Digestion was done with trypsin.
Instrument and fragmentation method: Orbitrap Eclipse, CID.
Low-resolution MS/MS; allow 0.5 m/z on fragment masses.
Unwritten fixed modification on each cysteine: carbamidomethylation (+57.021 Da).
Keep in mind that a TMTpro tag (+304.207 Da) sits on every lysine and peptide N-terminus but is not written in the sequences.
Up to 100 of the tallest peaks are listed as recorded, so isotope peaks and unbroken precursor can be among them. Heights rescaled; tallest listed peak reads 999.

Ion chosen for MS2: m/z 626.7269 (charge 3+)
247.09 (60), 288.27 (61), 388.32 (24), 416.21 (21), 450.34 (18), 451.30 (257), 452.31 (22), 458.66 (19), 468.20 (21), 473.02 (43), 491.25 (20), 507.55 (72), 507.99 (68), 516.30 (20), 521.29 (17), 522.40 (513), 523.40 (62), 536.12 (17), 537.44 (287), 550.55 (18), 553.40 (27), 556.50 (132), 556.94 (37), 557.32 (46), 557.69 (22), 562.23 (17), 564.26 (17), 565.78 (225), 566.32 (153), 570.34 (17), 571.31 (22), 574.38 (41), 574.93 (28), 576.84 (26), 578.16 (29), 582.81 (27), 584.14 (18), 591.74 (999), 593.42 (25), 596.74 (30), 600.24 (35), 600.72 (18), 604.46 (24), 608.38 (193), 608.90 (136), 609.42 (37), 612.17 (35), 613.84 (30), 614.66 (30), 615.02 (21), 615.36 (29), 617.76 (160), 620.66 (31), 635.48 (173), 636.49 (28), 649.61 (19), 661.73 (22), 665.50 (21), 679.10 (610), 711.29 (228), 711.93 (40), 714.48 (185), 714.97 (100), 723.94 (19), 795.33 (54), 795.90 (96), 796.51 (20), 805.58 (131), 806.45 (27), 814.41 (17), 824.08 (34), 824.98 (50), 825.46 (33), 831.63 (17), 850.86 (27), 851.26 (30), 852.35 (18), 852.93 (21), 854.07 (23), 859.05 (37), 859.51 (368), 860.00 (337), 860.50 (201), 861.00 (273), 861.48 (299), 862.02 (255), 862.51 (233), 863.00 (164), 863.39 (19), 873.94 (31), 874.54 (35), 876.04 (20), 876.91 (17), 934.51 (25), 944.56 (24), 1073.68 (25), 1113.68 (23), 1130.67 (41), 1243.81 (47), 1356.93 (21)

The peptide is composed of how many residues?
It contains 11 residues.

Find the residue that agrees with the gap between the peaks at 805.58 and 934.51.
Peak-to-peak difference 128.93; matches glutamate (E), residue mass 129.04.

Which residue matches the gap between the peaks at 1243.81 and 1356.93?
Between the peaks lies a gap of 113.12, matching leucine or isoleucine (L/I), for which the residue mass is 113.08.

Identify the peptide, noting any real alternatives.
QREILEGLIAK (confidence 0.99)

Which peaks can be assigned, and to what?
451.30,y1
452.31,y1 isotope
473.02,b5^2
522.40,y2
523.40,y2 isotope
537.44,b6^2
565.78,b7^2
635.48,y3
636.49,y3 isotope
679.10,b9^2
714.48,b10^2 or y10-H2O^2
805.58,y5
806.45,y5 isotope
934.51,y6
944.56,b5
1073.68,b6
1130.67,b7
1243.81,b8
1356.93,b9

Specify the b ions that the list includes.
b5, b6, b7, b8 and b9.

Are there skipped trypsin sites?
1, on the C-terminal side of R2.

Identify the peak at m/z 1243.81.
m/z 1243.81, ion b8, the first 8 residues (QREILEGL), charge 1+.